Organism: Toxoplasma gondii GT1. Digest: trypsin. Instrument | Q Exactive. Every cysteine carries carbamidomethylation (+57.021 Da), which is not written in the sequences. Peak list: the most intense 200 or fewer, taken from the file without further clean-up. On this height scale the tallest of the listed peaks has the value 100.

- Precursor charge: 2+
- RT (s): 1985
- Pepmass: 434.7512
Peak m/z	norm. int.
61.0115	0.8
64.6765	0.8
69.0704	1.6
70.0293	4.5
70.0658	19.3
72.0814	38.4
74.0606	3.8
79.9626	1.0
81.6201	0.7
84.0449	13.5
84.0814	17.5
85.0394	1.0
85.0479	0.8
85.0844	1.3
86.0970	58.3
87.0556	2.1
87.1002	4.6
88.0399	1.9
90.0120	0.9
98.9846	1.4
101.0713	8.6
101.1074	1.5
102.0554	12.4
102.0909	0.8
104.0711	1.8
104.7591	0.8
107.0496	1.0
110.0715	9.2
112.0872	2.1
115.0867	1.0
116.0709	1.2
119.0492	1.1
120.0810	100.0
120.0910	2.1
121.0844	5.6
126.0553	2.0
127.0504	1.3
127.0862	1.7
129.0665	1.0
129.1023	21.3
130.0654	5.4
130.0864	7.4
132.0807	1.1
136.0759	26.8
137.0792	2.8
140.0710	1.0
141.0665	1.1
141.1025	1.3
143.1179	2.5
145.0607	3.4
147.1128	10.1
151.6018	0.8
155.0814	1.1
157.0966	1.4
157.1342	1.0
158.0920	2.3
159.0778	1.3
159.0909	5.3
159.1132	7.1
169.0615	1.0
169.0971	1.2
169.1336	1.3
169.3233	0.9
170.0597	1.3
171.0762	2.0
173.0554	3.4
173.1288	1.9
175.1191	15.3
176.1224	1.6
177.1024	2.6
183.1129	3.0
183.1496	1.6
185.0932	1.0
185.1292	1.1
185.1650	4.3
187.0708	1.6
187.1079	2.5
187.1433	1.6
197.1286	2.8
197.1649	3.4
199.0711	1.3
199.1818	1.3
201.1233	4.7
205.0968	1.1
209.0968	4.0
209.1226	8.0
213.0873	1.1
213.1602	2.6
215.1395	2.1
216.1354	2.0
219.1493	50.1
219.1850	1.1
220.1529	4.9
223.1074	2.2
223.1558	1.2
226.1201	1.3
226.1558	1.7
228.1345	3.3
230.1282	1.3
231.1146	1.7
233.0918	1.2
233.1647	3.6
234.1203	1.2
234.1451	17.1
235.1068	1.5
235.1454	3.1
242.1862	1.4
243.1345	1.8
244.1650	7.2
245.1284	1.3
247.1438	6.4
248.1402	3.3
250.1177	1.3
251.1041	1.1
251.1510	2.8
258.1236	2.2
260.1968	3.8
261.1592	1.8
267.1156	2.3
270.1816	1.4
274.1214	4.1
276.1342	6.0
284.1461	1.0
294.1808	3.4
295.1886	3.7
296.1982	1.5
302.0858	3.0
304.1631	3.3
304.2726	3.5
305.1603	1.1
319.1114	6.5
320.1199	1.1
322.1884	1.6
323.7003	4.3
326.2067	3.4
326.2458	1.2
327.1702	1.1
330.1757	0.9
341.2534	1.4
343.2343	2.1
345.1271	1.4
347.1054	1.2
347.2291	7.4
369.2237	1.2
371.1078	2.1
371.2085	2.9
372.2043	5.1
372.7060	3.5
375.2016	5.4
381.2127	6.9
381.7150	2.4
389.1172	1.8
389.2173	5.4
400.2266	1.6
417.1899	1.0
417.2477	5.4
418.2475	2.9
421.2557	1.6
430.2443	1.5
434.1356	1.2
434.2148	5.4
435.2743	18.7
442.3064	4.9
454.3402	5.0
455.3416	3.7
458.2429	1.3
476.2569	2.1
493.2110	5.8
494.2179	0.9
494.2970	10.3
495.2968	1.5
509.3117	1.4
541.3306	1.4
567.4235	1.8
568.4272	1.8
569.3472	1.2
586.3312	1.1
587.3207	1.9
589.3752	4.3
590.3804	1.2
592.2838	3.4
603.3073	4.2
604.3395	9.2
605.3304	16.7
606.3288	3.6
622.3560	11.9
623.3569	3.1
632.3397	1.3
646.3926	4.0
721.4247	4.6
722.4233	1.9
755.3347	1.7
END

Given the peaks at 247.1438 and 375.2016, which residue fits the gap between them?
Here the gap is 128.0578, a match for glutamine (Q) with its residue mass of 128.0586.

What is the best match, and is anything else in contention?
FVQFLSK
Chance of being right: 99%
Close rivals: none

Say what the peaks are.
72.0814 (V immonium); 84.0449 (Q-NH3 immonium); 84.0814 (K-NH3 immonium); 85.0479 (Q-NH3 immonium+i); 85.0844 (K-NH3 immonium+i); 86.0970 (L/I immonium); 87.1002 (L/I immonium+i); 101.0713 (Q immonium); 101.1074 (K immonium); 120.0810 (F immonium); 121.0844 (F immonium+i); 129.1023 (y1-H2O); 130.0864 (y1-NH3); 147.1128 (y1); 173.1288 (int(LS-CO)); 183.1129 (int(LS-H2O)); 201.1233 (int(LS)); 216.1354 (y2-H2O); 219.1493 (a2); 220.1529 (a2+i); 228.1345 (int(VQ)); 233.1647 (int(FL-CO)); 234.1451 (y2); 247.1438 (b2); 248.1402 (int(QF-CO)); 261.1592 (int(FL)); 276.1342 (int(QF)); 347.2291 (y3); 375.2016 (b3); 389.2173 (int(QFL)); 494.2970 (y4); 495.2968 (y4+i); 604.3395 (y5-H2O); 605.3304 (y5-NH3); 606.3288 (y5-NH3+i); 622.3560 (y5); 623.3569 (y5+i); 721.4247 (y6); 722.4233 (y6+i)

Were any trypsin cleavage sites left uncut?
It has none.

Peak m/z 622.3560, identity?
mz=622.3560; ion=y5; description=the last 5 residues (QFLSK), charge 1+

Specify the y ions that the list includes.
y1, y2, y3, y4, y5 and y6.